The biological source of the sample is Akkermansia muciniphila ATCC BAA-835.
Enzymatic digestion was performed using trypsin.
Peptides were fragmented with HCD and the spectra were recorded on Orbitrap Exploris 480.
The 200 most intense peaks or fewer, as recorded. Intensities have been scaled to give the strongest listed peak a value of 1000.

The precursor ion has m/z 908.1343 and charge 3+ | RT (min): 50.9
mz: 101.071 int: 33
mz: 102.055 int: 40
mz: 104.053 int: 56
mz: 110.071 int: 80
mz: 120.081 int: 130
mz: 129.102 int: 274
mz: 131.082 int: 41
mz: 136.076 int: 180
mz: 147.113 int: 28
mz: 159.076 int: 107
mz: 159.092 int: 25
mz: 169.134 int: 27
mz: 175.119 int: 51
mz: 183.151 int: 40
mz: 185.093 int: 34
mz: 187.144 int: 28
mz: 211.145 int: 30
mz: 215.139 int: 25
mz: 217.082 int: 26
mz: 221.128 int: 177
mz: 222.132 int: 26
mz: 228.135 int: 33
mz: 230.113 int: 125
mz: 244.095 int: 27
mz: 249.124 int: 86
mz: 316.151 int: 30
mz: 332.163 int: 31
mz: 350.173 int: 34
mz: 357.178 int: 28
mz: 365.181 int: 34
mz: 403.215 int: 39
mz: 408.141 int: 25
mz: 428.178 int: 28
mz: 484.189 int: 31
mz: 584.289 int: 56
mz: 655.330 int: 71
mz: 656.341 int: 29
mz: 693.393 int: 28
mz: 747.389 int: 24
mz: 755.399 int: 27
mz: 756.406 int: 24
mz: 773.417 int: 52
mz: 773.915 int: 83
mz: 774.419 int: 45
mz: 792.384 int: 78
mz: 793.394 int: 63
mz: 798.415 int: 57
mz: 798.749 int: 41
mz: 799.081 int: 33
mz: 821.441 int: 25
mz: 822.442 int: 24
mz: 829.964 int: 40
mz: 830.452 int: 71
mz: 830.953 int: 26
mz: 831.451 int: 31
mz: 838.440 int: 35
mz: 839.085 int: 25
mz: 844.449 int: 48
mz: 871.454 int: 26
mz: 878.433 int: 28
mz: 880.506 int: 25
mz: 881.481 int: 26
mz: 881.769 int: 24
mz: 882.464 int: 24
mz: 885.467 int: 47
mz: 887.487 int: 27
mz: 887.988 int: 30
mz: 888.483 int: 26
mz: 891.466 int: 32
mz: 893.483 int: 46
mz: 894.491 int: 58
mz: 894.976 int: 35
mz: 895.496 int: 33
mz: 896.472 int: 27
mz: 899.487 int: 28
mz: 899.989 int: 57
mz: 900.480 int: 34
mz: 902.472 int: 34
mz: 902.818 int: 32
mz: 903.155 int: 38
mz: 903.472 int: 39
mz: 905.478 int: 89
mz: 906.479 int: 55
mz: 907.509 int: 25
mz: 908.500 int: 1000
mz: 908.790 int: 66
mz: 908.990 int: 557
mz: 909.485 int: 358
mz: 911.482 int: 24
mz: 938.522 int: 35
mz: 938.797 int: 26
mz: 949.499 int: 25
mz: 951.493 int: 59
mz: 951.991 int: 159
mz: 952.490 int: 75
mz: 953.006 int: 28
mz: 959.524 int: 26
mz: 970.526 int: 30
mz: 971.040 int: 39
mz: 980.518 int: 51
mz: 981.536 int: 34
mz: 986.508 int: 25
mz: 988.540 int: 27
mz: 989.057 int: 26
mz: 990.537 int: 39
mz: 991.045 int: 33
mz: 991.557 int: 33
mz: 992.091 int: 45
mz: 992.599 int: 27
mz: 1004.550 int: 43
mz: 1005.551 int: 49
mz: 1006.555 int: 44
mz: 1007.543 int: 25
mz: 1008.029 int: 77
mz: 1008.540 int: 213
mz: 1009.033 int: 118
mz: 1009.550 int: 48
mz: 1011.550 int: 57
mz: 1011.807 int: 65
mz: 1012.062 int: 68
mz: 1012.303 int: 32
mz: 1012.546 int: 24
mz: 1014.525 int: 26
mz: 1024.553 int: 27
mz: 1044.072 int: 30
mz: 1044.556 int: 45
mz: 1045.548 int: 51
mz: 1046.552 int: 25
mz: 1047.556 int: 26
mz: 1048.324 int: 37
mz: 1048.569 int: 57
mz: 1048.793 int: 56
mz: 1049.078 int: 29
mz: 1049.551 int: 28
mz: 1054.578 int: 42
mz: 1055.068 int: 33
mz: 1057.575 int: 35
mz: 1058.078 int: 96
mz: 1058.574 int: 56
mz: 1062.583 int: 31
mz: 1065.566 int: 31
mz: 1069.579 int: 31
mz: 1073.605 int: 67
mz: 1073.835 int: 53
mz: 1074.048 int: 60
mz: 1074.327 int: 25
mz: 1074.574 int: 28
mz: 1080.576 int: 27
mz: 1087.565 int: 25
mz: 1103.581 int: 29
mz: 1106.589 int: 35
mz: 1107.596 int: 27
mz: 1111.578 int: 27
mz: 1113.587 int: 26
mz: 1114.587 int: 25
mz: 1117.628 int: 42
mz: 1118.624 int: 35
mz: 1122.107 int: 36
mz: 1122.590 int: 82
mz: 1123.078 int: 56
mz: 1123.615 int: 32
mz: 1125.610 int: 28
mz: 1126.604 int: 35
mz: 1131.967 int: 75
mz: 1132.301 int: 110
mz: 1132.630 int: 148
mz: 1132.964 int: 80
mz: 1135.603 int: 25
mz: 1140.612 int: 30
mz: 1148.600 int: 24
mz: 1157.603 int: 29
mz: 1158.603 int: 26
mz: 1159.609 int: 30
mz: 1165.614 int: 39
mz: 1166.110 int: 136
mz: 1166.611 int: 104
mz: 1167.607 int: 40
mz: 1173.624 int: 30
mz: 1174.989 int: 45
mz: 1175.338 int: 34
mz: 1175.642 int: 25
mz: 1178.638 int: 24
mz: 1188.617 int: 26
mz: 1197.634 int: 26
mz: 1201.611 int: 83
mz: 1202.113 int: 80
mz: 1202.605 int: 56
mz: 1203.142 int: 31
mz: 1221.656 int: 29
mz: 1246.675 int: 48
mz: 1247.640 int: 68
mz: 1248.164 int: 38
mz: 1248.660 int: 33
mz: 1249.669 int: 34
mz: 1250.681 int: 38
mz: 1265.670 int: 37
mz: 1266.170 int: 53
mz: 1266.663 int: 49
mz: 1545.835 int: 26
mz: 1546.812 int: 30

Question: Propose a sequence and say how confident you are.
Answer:
1. SAAYSEVLNEIGELELVLHAHNSAR (0.99)

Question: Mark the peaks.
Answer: 102.055 -> Imm-E, 110.071 -> Imm-H, 131.082 -> a2, 136.076 -> Imm-Y, 159.076 -> b2, 175.119 -> y1, 230.113 -> b3, 316.151 -> internal SEV, 357.178 -> internal LNE, 584.289 -> y5, 655.330 -> y6, 773.417 -> y14(2+), 773.915 -> y14(2+) isotope, 774.419 -> y14(2+) 2nd isotope, 792.384 -> y7, 793.394 -> y7 isotope, 821.441 -> y15-NH3(2+), 829.964 -> y15(2+), 885.467 -> y16-H2O(2+), 894.491 -> y16(2+), 902.472 -> parent-NH3(3+), 905.478 -> y8, 906.479 -> y8 isotope, 951.493 -> y17(2+), 1004.550 -> y9, 1005.551 -> y9 isotope, 1006.555 -> y9 2nd isotope, 1008.029 -> y18(2+), 1048.569 -> y19-H2O(2+), 1049.078 -> y19-H2O(2+) isotope, 1057.575 -> y19(2+), 1113.587 -> y20-NH3(2+), 1117.628 -> y10, 1118.624 -> y10 isotope, 1122.107 -> y20(2+), 1165.614 -> y21(2+), 1246.675 -> y11, 1545.835 -> y14